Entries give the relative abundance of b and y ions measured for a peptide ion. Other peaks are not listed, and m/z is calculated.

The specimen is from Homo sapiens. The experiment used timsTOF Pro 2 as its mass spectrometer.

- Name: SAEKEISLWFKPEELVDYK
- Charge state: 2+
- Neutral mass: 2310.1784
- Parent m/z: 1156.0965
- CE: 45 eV
Peak m/z,norm. int.,Ion
1120.589,1000,y9+
425.203,967,y3+
310.176,829,y2+
658.341,748,b6+
524.271,683,y4+
1044.536,675,b9+
637.356,618,y5+
1267.657,537,y10+
545.257,366,b5+
992.494,317,y8+
1453.736,171,y11+
1319.699,73,b11+

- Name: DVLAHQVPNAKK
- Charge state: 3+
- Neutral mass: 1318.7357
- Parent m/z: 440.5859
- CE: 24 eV
Peak m/z,norm. int.,Ion
279.174,1000,y5++
553.327,985,y10++
496.785,819,y9++
460.288,774,y4+
557.341,609,y5+
784.468,609,y7+
656.409,406,y6+
992.564,83,y9+

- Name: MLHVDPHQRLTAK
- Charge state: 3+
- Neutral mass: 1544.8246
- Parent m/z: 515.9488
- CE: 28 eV
Peak m/z,norm. int.,Ion
475.780,1000,y8++
596.286,458,b5+
651.357,325,y11++
700.367,178,b12++
481.259,156,b4+
245.132,143,b2+
427.254,128,y7++
716.441,125,y6+
382.191,124,b3+
707.899,116,y12++
588.383,106,y5+
950.553,96,y8+
432.282,93,y4+
533.294,93,y9++
218.150,88,y2+
582.828,61,y10++
853.500,60,y7+
1065.580,38,y9+